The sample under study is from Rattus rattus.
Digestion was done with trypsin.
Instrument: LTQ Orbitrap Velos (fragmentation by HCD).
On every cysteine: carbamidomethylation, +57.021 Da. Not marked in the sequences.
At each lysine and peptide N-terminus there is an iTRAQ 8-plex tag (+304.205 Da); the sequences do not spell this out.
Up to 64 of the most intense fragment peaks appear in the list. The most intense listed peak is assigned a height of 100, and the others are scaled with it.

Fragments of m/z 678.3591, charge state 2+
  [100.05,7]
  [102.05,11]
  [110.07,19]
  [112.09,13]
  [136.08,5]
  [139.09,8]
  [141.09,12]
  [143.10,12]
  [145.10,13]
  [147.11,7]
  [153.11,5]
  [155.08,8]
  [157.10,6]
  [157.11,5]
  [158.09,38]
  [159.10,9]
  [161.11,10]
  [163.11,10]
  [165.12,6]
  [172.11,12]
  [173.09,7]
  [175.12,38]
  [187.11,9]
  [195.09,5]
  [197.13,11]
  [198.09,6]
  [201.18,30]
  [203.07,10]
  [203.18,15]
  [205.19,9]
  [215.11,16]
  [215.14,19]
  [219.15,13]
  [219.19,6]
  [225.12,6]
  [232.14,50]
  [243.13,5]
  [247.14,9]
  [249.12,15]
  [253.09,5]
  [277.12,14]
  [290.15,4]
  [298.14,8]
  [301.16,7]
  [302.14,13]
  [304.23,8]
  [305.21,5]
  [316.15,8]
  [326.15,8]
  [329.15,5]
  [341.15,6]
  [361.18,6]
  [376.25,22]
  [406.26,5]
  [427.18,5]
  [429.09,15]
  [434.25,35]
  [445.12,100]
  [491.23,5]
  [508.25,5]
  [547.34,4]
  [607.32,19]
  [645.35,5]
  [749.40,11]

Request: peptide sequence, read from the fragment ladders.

The 2+ precursor ion, m/z 678.3591, has neutral mass 1354.704 Da.

For the y series, read from the C-terminus and start from water plus a proton (19.018):
y1 175.12: +156.10 = R
y2 232.14: +57.02 = G
y3 361.18: +129.04 = E
y4 508.25: +147.07 = F
y5 607.32: +99.07 = V
Whole peptide (MH+) minus the last y ion: 748.39 = a gap, not read here

Stepping through the b ions from the N-terminus, beginning from a proton (1.007):
b1 434.25: +433.24 = E with the terminal +304.21
b2 547.34: +113.09 = L/I
b4 749.40: +202.06 = a gap consistent with A + M, or D + S

These steps get as far as EL[gap 202.06]VFEGR, leaving the gaps open. Read L as L or I.

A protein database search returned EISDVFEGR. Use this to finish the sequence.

SD accounts for the 202.06 gap (calc. 202.059).
Its calculated mass is 1354.704 Da, and the precursor gives 1354.704.

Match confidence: confident, 99%
Peak annotations: 175.12 [y(1)]; 232.14 [y(2)]; 361.18 [y(3)]; 508.25 [y(4)]; 607.32 [y(5)]; 434.25 [b(1)]; 547.34 [b(2)]; 749.40 [b(4)]; 157.11 [y(1)-H2O]; 158.09 [y(1)-NH3]; 215.11 [y(2)-NH3]; 491.23 [y(4)-NH3]; 406.26 [a(1)]; 298.14 [internal ISD-H2O]; 302.14 [internal SDV]; 316.15 [internal ISD]; 102.05 [immonium E]; 112.09 [immonium R-NH3]; 305.21 [intact tag]